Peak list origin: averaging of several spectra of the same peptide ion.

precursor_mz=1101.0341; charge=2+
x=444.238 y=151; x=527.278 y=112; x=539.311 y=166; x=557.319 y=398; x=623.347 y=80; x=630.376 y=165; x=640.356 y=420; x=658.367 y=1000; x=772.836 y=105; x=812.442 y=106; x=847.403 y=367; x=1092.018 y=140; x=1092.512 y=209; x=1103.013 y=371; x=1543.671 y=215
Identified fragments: {"847.403": "y8", "1543.671": "y14", "444.238": "b5", "557.319": "b6", "658.367": "b7", "812.442": "b9", "539.311": "b6-H2O", "640.356": "b7-H2O", "630.376": "a7", "1092.018": "precursor-H2O(2+)", "1092.512": "precursor-NH3(2+)"}
Assignment: GVSSLLTPGYESYPDNSSSIK
Certainty: 0.90
Also possible: none
Modified residues: none | Elemental formula: C96H149N23O36 | Matched intensity: 83%

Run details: The analysed material came from Zea mays. The spectra were recorded with CID fragmentation.